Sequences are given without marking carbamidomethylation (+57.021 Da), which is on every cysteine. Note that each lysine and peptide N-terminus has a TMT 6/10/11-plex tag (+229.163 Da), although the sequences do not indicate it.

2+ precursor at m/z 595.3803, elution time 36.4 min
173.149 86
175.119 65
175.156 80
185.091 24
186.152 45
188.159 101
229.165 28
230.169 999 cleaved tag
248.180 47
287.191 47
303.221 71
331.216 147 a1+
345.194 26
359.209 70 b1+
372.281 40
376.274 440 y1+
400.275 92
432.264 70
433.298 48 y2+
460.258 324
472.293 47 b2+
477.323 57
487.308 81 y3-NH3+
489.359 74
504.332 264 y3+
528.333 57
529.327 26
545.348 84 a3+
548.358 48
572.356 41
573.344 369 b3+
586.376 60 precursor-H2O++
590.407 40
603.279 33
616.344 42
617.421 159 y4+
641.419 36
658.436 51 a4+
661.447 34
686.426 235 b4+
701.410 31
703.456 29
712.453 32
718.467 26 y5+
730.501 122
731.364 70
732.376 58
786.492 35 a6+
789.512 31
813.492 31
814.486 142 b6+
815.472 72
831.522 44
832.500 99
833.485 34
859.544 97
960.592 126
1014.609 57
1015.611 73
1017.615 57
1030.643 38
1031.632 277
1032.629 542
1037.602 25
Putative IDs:
1) EITLAGK, doubtful
2) ELLTAGK, doubtful
3) EILTAGK, doubtful

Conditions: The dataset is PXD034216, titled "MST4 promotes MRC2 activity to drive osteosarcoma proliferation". The sample comes from Homo sapiens. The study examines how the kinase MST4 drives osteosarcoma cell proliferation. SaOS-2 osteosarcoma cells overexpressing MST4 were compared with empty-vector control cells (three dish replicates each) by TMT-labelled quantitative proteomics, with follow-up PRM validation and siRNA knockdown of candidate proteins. Experimental condition: strain: SaOS-2; material: osteosarcoma cells; tmt mix: MST4 overexpression and empty vector control, three replicates each. The peptides result from digestion with trypsin. Setup: Orbitrap Fusion, HCD.